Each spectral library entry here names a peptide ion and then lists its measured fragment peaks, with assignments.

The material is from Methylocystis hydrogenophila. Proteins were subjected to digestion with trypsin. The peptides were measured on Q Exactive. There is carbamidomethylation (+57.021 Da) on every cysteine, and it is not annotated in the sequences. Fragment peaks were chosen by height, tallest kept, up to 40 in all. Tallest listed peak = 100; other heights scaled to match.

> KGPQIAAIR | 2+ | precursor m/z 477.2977
* (70.066 34) (Imm-P)
* (72.082 28)
* (84.045 7) (Imm-Q-NH3)
* (84.081 100) (Imm-K-NH3)
* (86.097 36) (Imm-L/I)
* (101.071 10) (Imm-Q)
* (101.108 12) (a1)
* (110.072 39)
* (120.081 8)
* (127.087 7) (int(GP-CO))
* (129.102 77)
* (136.076 18)
* (144.066 14)
* (147.113 7)
* (155.082 7) (int(GP))
* (175.119 40) (y1)
* (185.165 7)
* (186.124 11) (b2)
* (189.087 18)
* (199.071 22)
* (201.123 7)
* (217.082 11)
* (226.118 15) (int(PQ))
* (270.108 14)
* (362.698 11)
* (366.177 8)
* (376.228 8) (y7-NH3^2)
* (384.740 52) (y7^2)
* (430.277 25) (y4)
* (468.786 24) (parent-NH3^2)
* (502.273 7)
* (503.293 18)
* (543.362 27) (y5)
* (560.316 9)
* (587.330 27)
* (666.357 23)
* (671.420 8) (y6)
* (737.392 22)
* (768.473 21) (y7)
* (825.494 65) (y8)
P(correct): 99%

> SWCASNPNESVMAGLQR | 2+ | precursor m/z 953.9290
* (133.046 8)
* (159.096 2)
* (175.123 4)
* (187.091 2)
* (204.085 4)
* (232.080 7)
* (246.129 7)
* (274.124 15)
* (301.102 4)
* (303.178 5) (y2)
* (319.114 5)
* (341.146 3) (int(PNE))
* (343.140 6)
* (414.177 10)
* (415.145 3)
* (416.260 2) (y3)
* (433.150 6) (int(CASN))
* (434.149 15) (b3)
* (466.173 3)
* (473.283 14) (y4)
* (505.186 6) (b4)
* (544.320 12) (y5)
* (557.182 2)
* (574.209 3) (b5-H2O)
* (592.224 2) (b5)
* (601.303 5) (y11^2)
* (671.227 2)
* (675.361 17) (y6)
* (688.250 3) (b6-H2O)
* (774.428 6) (y7)
* (861.461 15) (y8)
* (990.503 7) (y9)
* (1104.548 6) (y10)
* (1183.588 3) (y11-H2O)
* (1184.582 4) (y11-NH3)
* (1201.600 100) (y11)
* (1315.643 19) (y12)
* (1402.677 22) (y13)
* (1473.713 16) (y14)
* (1633.744 6) (y15)
P(correct): 99%

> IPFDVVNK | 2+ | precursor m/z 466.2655
* (69.071 3)
* (69.378 2)
* (70.066 54) (Imm-P)
* (72.082 9) (Imm-V)
* (84.082 7) (Imm-K-NH3)
* (86.097 77) (Imm-L/I)
* (110.072 3)
* (120.081 6) (Imm-F)
* (126.055 3)
* (129.102 14) (y1-H2O)
* (130.086 4) (y1-NH3)
* (136.076 4)
* (147.113 10) (y1)
* (175.119 2)
* (183.150 10) (a2)
* (189.087 4)
* (211.144 9) (b2)
* (217.082 6)
* (217.134 16) (int(PF-CO))
* (226.119 6)
* (244.129 1) (y2-NH3)
* (245.129 8) (int(PF))
* (261.156 15) (y2)
* (337.187 3)
* (360.156 11) (int(PFD))
* (360.224 8) (y3)
* (362.170 5) (int(FDV))
* (391.711 2)
* (409.724 100) (y7^2)
* (431.226 5)
* (459.224 12) (int(PFDV))
* (459.294 6) (y4)
* (548.320 5)
* (558.294 7) (int(PFDVV))
* (574.320 19) (y5)
* (616.380 4)
* (673.323 2)
* (715.444 3)
* (721.388 27) (y6)
* (818.441 23) (y7)
P(correct): 99%